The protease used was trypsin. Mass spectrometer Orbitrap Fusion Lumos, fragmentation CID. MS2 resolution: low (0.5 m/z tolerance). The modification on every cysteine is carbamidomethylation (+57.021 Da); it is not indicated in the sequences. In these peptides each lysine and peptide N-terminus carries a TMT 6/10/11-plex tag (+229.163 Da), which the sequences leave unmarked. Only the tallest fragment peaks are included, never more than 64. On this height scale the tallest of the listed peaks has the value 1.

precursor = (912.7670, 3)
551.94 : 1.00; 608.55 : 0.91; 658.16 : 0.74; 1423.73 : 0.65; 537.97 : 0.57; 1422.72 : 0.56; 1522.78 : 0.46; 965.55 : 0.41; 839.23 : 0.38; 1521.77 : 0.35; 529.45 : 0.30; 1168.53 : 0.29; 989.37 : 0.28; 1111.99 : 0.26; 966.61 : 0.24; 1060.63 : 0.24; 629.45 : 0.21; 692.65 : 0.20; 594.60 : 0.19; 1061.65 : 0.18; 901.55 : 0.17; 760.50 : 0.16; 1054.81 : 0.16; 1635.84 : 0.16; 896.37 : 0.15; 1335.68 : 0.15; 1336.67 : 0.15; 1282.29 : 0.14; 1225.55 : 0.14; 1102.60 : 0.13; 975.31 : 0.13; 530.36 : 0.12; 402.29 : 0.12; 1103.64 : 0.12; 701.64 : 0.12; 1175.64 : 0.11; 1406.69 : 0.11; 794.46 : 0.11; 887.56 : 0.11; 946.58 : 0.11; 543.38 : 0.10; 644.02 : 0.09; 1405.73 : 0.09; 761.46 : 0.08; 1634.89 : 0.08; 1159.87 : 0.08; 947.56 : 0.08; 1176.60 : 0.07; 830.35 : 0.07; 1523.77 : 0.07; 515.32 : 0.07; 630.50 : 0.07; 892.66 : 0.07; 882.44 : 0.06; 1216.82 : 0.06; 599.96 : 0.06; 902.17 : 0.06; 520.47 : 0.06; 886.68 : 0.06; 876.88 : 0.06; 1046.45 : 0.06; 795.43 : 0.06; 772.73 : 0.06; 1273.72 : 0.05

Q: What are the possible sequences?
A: NGETYNGHLVSCDNWMNINLR (0.99)

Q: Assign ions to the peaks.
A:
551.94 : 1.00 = b8(2+); 608.55 : 0.91 = b9(2+); 658.16 : 0.74 = b10(2+); 1423.73 : 0.65 = ?; 537.97 : 0.57 = ?; 1422.72 : 0.56 = y11; 1522.78 : 0.46 = ?; 965.55 : 0.41 = b7; 839.23 : 0.38 = b13(2+); 1521.77 : 0.35 = y12; 529.45 : 0.30 = ?; 1168.53 : 0.29 = ?; 989.37 : 0.28 = b15(2+); 1111.99 : 0.26 = ?; 966.61 : 0.24 = b7+i; 1060.63 : 0.24 = y8; 629.45 : 0.21 = y5; 692.65 : 0.20 = b11-H2O(2+); 594.60 : 0.19 = ?; 1061.65 : 0.18 = y8+i; 901.55 : 0.17 = ?; 760.50 : 0.16 = y6; 1054.81 : 0.16 = b16(2+); 1635.84 : 0.16 = ?; 896.37 : 0.15 = b14(2+); 1335.68 : 0.15 = y10; 1336.67 : 0.15 = y10+i; 1282.29 : 0.14 = ?; 1225.55 : 0.14 = ?; 1102.60 : 0.13 = b8; 975.31 : 0.13 = ?; 530.36 : 0.12 = ?; 402.29 : 0.12 = y3; 1103.64 : 0.12 = ?; 701.64 : 0.12 = b11(2+); 1175.64 : 0.11 = y9; 1406.69 : 0.11 = ?; 794.46 : 0.11 = b5; 887.56 : 0.11 = ?; 946.58 : 0.11 = y7; 543.38 : 0.10 = ?; 644.02 : 0.09 = ?; 1405.73 : 0.09 = ?; 761.46 : 0.08 = ?; 1634.89 : 0.08 = y13; 1159.87 : 0.08 = ?; 947.56 : 0.08 = ?; 1176.60 : 0.07 = y9+i; 830.35 : 0.07 = ?; 1523.77 : 0.07 = ?; 515.32 : 0.07 = y4; 630.50 : 0.07 = y5+i; 892.66 : 0.07 = ?; 882.44 : 0.06 = ?; 1216.82 : 0.06 = ?; 599.96 : 0.06 = ?; 902.17 : 0.06 = ?; 520.47 : 0.06 = ?; 886.68 : 0.06 = y14(2+); 876.88 : 0.06 = ?; 1046.45 : 0.06 = ?; 795.43 : 0.06 = b5+i; 772.73 : 0.06 = ?; 1273.72 : 0.05 = ?

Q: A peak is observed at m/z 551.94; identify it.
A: m/z 551.94: b8(2+), the first 8 residues (NGETYNGH), charge 2+.

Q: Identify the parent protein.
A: U6 snRNA-associated Sm-like protein LSm4 (LSM4, Q9Y4Z0), residues 21 to 41.

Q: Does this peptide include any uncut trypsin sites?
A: Zero missed sites.